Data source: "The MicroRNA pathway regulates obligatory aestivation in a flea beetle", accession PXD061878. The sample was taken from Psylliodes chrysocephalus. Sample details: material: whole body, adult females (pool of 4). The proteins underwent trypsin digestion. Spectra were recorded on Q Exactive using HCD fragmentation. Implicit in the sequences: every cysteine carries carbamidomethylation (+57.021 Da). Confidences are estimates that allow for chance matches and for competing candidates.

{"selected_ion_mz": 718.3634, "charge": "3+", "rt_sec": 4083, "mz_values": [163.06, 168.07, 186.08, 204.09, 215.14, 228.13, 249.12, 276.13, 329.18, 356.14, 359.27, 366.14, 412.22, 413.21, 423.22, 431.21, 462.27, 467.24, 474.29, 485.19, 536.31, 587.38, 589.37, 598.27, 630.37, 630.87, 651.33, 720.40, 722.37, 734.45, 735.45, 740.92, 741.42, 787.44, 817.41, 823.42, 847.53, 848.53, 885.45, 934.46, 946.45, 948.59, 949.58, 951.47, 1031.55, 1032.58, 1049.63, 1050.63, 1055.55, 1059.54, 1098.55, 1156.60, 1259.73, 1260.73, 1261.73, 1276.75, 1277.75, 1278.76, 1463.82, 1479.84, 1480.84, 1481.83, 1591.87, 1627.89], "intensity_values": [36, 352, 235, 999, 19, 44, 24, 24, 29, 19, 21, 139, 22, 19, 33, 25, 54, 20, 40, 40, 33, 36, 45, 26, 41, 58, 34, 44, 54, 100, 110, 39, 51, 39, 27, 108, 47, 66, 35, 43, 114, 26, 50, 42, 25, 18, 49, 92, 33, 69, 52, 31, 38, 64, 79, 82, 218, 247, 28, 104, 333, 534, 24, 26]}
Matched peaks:
359.27	y3 +LVK
474.29	y4 +D
587.38	y5 +L
734.45	y6 +F
847.53	y7 +I
1049.63	y9 +TT
228.13	b2 +LN
329.18	b3 +T
412.22	b4-18
168.07	HexNAc-2H2O
186.08	HexNAc-H2O
204.09	HexNAc
366.14	HexHexNAc
1276.75	Y0
1479.84	Y1
215.14	int(TI)
Sequence: LNTTIFLDLVK with an N-glycan of about 876 Da, composition not settled (0.90)